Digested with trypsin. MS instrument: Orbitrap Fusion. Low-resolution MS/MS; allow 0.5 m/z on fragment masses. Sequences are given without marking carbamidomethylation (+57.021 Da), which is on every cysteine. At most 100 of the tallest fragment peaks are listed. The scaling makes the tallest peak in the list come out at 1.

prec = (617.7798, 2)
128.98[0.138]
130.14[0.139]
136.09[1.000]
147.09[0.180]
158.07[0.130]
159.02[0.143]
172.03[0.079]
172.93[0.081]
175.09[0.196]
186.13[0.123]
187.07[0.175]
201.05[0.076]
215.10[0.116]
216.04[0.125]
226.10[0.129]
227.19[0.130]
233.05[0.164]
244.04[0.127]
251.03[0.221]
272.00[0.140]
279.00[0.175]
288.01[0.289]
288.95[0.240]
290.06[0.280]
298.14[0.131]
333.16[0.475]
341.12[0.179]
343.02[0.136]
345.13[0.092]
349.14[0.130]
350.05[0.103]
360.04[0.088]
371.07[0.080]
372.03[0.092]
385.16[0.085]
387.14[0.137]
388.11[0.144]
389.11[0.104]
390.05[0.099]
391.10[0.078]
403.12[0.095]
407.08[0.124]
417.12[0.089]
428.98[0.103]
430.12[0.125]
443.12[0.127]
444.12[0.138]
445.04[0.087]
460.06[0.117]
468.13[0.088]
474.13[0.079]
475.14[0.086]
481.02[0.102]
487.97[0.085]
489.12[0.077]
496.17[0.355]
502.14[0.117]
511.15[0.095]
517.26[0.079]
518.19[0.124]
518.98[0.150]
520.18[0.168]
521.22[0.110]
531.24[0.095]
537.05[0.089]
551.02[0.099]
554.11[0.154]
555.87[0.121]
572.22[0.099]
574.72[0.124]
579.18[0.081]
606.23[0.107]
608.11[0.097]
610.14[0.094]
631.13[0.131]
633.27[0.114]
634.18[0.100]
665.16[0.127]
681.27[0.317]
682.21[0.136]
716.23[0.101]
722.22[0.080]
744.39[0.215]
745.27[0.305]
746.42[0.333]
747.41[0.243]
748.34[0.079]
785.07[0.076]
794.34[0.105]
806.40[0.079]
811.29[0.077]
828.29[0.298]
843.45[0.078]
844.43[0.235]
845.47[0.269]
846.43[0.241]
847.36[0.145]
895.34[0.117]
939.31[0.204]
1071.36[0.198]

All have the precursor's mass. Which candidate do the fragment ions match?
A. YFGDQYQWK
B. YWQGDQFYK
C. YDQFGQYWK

C, which is YDQFGQYWK.

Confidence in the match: 99%
Labelled peaks: 147.09 is y1+ | 333.16 is y2+ | 496.17 is y3+ | 681.27 is y5+ | 341.12 is y5++ | 828.29 is y6+ | 279.00 is b2+ | 407.08 is b3+ | 554.11 is b4+ | 128.98 is y1-H2O+ | 811.29 is y6-NH3+ | 722.22 is b6-NH3+ | 251.03 is a2+ | 1071.36 is y8+ or b8-NH3+ | 159.02 is immonium W | 682.21 is y5+ isotope